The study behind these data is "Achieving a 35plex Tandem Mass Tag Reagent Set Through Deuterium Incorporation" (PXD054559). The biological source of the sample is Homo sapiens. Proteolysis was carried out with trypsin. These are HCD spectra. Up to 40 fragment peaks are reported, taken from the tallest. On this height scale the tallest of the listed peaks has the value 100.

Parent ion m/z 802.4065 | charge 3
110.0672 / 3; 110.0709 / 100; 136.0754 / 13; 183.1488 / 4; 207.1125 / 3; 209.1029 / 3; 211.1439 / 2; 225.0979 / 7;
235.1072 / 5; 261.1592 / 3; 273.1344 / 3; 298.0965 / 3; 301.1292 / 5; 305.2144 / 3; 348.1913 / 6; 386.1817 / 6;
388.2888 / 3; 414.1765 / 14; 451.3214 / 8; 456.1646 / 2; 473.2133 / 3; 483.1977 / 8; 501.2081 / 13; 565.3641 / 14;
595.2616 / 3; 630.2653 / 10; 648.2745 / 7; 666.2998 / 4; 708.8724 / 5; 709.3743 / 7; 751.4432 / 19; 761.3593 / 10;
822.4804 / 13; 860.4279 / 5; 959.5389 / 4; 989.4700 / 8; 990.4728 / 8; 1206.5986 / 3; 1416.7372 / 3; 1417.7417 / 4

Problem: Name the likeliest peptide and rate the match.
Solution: [+42.0106]-AYHSFLVEPISC[+57.0215]HAWNK[+304.2071]
Estimated probability: 99%

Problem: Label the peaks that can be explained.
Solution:
  451.3214 y1
  565.3641 y2
  751.4432 y3
  822.4804 y4
  959.5389 y5
  1206.5986 y7
  1416.7372 y9
  708.8724 y9²⁺
  414.1765 b3
  501.2081 b4
  648.2745 b5
  761.3593 b6
  860.4279 b7
  989.4700 b8
  483.1977 b4-H2O
  630.2653 b5-H2O
  386.1817 a3
  473.2133 a4
  183.1488 PI-CO internal
  207.1125 SF-CO internal
  209.1029 HA internal
  211.1439 PI internal
  225.0979 HS internal
  235.1072 SF internal
  261.1592 FL internal
  273.1344 YH-CO internal
  298.0965 C[+57.0215]H internal
  301.1292 YH internal
  348.1913 SFL internal
  456.1646 SC[+57.0215]HA internal
  595.2616 PISC[+57.0215]H internal
  666.2998 PISC[+57.0215]HA internal
  110.0709 H immonium
  136.0754 Y immonium
  305.2144 cleaved tag
  709.3743 y9²⁺ 13C
  990.4728 b8 13C
  1417.7417 y9 13C